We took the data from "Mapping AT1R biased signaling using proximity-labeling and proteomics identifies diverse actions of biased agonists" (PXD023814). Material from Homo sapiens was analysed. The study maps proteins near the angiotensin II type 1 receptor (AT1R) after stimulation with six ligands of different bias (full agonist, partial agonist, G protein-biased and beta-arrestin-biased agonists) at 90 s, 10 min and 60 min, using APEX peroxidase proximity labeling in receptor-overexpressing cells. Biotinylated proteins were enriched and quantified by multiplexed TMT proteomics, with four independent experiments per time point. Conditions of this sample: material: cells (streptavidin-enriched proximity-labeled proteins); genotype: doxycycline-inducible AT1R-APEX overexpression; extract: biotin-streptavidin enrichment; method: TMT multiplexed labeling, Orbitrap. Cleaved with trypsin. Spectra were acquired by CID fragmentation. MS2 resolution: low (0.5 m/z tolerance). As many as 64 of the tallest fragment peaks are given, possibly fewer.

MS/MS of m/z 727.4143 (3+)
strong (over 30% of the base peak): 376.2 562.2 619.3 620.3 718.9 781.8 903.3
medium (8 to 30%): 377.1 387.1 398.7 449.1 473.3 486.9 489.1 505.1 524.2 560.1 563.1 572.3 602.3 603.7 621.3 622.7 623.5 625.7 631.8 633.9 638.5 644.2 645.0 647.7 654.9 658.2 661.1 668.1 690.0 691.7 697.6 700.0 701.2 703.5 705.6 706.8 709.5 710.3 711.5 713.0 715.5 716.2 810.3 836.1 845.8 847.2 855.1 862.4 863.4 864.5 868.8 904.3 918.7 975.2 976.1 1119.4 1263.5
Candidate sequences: {"[+229.1629]-LTSALFNAASGWLGWK[+229.1629]": "99%"}
PTMs: a TMT 6/10/11-plex tag on the N-terminus and a TMT 6/10/11-plex tag on K16; Calculated monoisotopic mass: 2179.2196 Da; Precursor mass error: +0.7 ppm; Matched intensity: 39%; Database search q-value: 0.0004; Precursor neutral mass: 2179.221 Da; Residues whose order the peaks leave open: L1-A4, L5-F6, N7-A8, A9-G11, W12-L13
Peak annotations: 376.2 y1, 377.1 y1 13C, 524.2 b8 2+, 562.2 y2, 602.3 b4, 619.3 y3, 620.3 y3 13C, 631.8 b11 2+, 781.8 b13 2+, 862.4 b6, 903.3 b15 2+